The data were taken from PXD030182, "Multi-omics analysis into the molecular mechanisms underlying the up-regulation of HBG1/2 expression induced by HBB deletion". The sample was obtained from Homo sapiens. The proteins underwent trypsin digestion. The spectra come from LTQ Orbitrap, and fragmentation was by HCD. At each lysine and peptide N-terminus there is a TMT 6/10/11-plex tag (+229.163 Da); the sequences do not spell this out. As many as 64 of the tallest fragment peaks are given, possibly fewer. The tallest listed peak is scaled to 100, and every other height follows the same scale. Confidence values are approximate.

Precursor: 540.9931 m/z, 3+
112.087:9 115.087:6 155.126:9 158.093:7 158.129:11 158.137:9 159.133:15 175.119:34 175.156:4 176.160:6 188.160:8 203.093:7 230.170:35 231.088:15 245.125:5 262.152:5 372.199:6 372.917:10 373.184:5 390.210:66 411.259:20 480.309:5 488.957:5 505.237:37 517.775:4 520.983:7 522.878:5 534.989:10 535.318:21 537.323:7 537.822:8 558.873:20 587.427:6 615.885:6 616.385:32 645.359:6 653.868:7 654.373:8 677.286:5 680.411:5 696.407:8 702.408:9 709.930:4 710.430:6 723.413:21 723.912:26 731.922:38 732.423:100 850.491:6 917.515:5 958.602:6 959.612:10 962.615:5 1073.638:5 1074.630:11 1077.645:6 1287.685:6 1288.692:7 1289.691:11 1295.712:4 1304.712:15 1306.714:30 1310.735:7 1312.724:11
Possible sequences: {"KKGDDQSR": "firm"}
Modified residues: only the fixed ones
Calculated monoisotopic mass: 1619.9564 Da
Precursor error: +0.7 ppm
Matched intensity: 36%
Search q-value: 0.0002
Source protein: T-complex protein 1 subunit gamma (CCT3, P49368)
Protein's organism: Homo sapiens
Precursor neutral mass: 1619.957 Da
Order taken from the database: G3-D4
Peak identities:
  390.210 y3
  505.237 y4
  230.170 cleaved tag
  175.119 y1
  616.385 b5^2
  535.318 precursor-NH3^3
  558.873 b4^2
  534.989 precursor-H2O^3
  112.087 Imm-R-NH3
  158.093 y1-NH3
  587.427 b1
  372.199 y3-H2O
  373.184 y3-NH3
  262.152 y2
  245.125 y2-NH3
  677.286 y6
  680.411 b6^2
  517.775 y7^2